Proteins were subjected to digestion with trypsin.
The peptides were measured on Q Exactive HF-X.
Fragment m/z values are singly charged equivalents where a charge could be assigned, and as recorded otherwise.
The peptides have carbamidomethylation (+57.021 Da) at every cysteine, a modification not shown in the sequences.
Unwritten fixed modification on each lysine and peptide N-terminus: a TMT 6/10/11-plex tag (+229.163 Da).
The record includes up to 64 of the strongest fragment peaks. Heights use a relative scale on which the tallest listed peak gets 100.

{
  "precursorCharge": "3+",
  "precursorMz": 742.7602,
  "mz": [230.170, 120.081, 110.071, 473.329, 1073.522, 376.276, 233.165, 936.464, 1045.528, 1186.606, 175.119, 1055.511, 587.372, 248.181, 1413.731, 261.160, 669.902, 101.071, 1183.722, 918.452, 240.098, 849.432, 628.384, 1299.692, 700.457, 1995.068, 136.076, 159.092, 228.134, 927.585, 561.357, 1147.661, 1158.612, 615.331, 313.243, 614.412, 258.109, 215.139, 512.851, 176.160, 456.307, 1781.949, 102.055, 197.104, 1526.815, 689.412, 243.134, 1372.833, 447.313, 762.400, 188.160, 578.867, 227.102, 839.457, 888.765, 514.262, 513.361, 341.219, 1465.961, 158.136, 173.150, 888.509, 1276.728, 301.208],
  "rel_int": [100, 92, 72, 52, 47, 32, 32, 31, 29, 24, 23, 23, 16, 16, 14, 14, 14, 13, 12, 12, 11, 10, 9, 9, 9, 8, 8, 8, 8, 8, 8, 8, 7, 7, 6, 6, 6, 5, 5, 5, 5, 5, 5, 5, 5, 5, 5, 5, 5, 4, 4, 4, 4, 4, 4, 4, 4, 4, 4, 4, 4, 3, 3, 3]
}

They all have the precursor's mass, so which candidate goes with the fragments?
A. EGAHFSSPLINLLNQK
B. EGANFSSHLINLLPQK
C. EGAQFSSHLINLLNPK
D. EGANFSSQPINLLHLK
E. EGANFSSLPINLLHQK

C
How many b and y ions does each candidate match? 1 for A, 1 for B, 14 for C, 1 for D and 1 for E.

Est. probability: 0.99
Peaks accounted for: y1 (376.276), y2 (473.329), y3 (587.372), y4 (700.457), y6 (927.585), b4 (615.331), b5 (762.400), b6 (849.432), b7 (936.464), b8 (1073.522), b9 (1186.606), b10 (1299.692), b11 (1413.731), b12 (1526.815), y2-NH3 (456.307), b7-H2O (918.452), b8-H2O (1055.511), a8 (1045.528), a9 (1158.612), IN internal (228.134), LIN internal (341.219), immonium Q (101.071), immonium E (102.055), immonium H (110.071), immonium F (120.081), whole tag (230.170)